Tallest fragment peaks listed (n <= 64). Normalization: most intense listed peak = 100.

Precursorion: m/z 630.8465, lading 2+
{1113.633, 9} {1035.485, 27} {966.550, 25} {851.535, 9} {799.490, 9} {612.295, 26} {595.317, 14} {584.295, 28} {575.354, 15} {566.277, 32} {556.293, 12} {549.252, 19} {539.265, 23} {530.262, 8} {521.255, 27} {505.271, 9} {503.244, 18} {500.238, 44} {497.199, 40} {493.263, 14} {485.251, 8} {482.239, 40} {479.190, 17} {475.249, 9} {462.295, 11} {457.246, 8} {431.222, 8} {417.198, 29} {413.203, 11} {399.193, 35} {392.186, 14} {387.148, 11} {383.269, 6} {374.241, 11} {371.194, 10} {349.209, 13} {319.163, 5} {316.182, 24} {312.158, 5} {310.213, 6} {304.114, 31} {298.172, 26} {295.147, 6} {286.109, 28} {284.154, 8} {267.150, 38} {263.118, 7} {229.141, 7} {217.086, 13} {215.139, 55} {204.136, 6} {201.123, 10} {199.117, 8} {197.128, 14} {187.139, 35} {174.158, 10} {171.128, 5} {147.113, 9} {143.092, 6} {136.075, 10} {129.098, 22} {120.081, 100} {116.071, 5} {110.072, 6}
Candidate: FFDYIIITTK
Assignment confidence: firm
Chemical formula: C63H93N11O16 | Calculated monoisotopic mass: 1259.6802 Da | Mass error: -1.4 ppm | Intensity explained: 20% | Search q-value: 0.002 | Measured neutral mass: 1259.678 Da
Labelled peaks: [(120.08, "immonium F"), (136.08, "immonium Y"), (147.11, "y(1)"), (267.15, "a(2)"), (295.15, "b(2)"), (349.21, "y(3)"), (462.30, "y(4)"), (851.54, "y(7)"), (966.55, "y(8)"), (1113.63, "y(9)")]

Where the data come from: Protease used: trypsin.